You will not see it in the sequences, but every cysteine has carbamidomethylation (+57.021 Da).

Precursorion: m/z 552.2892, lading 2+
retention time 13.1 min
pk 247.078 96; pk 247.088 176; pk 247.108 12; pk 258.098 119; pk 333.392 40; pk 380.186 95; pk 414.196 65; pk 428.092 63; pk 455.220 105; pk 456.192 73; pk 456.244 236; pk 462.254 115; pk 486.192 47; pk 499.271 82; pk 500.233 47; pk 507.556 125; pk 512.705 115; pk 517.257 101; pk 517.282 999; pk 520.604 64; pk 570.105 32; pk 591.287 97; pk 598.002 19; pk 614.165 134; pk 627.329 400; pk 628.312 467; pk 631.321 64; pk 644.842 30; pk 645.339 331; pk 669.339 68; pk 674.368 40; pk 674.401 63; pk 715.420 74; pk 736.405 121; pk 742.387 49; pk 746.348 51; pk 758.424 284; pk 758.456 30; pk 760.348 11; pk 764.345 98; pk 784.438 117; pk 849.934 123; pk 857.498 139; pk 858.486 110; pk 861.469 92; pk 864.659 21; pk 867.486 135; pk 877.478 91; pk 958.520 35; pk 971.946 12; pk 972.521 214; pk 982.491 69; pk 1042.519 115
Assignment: MDVIQPCIK
ID confidence: 0.99
Molecular formula: C47H82N12O14S2
Monoisotopic mass: 1102.5515 Da
Intensity explained: 44%
Backbone bonds with an ion: 5 of 8
Residues whose order the peaks leave open: P6-K9
Identified fragments:
mz,ion
517.282,y4
628.312,y5-NH3
645.339,y5
758.424,y6
456.244,DVIQ internal
972.521,y8
857.498,y7
247.078,b2
499.271,y4-H2O

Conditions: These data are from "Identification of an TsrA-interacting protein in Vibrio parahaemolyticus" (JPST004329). The sample: organism: Vibrio parahaemolyticus; strain: RIMD2210633. Proteins were subjected to digestion with trypsin.